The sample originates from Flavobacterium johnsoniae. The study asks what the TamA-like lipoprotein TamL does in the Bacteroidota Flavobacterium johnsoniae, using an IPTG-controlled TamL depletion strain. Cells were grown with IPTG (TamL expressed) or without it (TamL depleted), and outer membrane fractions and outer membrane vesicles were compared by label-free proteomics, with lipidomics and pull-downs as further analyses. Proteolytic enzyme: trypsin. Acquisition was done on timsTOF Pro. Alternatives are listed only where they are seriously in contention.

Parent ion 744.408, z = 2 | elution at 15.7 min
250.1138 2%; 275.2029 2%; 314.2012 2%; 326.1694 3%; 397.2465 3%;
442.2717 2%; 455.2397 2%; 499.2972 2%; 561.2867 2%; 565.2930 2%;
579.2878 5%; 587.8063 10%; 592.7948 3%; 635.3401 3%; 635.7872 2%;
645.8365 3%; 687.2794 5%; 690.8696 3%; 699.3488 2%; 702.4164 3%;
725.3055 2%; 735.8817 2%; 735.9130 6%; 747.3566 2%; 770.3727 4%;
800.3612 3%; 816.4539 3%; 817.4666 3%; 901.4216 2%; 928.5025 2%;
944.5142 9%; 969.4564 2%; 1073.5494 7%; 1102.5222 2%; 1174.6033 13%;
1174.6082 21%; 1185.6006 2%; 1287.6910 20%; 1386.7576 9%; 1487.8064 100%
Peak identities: y2 (275.2029) | y6 (702.4164) | y7 (816.4539) | y8 (944.5142) | y9 (1073.5494) | y10 (1174.6082) | y10++ (587.8063) | y11 (1287.6910) | y12 (1386.7576) | b3 (314.2012) | y10-NH3++ (579.2878) | y11-H2O++ (635.3401) | b4-H2O (397.2465) | parent-NH3++ (735.8817) | parent (1487.8064)
Candidate sequences: {"TVITEQNNEAIKK": 0.99}
Molecular formula: C63H110N18O23; Cleavages seen: 8 of 12; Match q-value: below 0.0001; Source protein: Drug resistance transporter, EmrB/QacA subfamily (SAMN05444388_102365, A0A1M5J2Y9); Taxon: Flavobacterium johnsoniae